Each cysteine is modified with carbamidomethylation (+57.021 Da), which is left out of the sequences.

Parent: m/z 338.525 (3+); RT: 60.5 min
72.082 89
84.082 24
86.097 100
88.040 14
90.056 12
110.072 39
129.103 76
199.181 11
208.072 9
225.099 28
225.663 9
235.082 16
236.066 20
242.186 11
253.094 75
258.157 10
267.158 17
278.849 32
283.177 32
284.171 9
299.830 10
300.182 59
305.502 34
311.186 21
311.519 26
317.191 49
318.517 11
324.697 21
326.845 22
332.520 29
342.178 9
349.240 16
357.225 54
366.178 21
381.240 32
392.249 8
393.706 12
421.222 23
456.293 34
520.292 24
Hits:
  DHLKVM(ox)RV	0.99
Molecular formula: C43H76N14O12S
Theoretical neutral mass: 1012.5488 Da
Bonds covered: 5 of 7
Source protein: Volume-regulated anion channel subunit LRRC8E (LRRC8E, Q6NSJ5)
Position in protein: 484-491
Taxon: Homo sapiens
Observed mass: 1012.553 Da
Assigned peaks:
72.082 89 imm V
84.082 24 imm K-NH3
86.097 100 imm L/I
88.040 14 a(1)
90.056 12 ?
110.072 39 imm H
129.103 76 ?
199.181 11 ?
208.072 9 ?
225.099 28 a(2)
225.663 9 ?
235.082 16 b(2)-H2O
236.066 20 ?
242.186 11 int. LK
253.094 75 b(2)
258.157 10 ?
267.158 17 ?
278.849 32 ?
283.177 32 ?
284.171 9 ?
299.830 10 ?
300.182 59 y(7)+++
305.502 34 ?
311.186 21 ?
311.519 26 ?
317.191 49 prec-CH4SO+++
318.517 11 ?
324.697 21 y(5)++
326.845 22 ?
332.520 29 prec-H2O+++
342.178 9 ?
349.240 16 y(6)-CH4SO++
357.225 54 y(3)-CH4SO
366.178 21 b(3)
381.240 32 y(6)++
392.249 8 ?
393.706 12 ?
421.222 23 y(3)
456.293 34 y(4)-CH4SO
520.292 24 y(4)

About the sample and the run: The origin of the sample is Homo sapiens. The sample: material: glioblastoma cell line cells. Fragmentation used: HCD.